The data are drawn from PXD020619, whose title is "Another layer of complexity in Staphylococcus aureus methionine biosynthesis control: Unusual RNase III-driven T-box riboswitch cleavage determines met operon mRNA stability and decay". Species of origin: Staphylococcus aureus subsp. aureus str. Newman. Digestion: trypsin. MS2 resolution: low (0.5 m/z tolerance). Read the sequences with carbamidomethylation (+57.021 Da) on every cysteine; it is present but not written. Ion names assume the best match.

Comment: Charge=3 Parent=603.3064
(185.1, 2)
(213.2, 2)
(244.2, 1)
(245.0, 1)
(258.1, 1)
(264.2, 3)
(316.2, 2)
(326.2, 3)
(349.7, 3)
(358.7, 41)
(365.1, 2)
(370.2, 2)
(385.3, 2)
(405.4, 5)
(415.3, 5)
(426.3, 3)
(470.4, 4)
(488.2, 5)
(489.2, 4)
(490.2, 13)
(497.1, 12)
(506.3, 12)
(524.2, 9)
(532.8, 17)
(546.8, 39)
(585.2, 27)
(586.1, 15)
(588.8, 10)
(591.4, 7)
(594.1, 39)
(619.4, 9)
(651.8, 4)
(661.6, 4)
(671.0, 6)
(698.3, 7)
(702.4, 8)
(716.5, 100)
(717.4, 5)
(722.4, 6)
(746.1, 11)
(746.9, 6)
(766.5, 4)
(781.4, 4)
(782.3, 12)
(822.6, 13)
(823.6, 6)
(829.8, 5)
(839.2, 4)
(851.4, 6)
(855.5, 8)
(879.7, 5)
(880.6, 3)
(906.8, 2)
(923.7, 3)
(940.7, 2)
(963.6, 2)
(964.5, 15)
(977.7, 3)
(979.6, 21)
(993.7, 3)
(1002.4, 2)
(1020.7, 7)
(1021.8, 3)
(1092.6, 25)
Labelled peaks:
- y7, 716.5
- y7(2+), 358.7
- b8(2+), 546.8
- b8, 1092.6
- b7, 979.6
- b7(2+), 490.2
- b14-H2O(2+), 822.6
- y5, 506.3
- b12(2+), 746.1
- y6, 619.4
- b4, 591.4
- b6, 851.4
- b5, 722.4
- y7 isotope, 717.4
- y8(2+), 415.3
- b6(2+), 426.3
Matches:
1. KFEWMEQLPLTSNGK (confident, 99%)
Intensity explained: 51% | Backbone bonds with an ion: 8 of 14 | Protein: D-alanine--D-alanyl carrier protein ligase (dltA, A6QFE3) | Residues: 459-473 | Precursor neutral mass: 1806.897 Da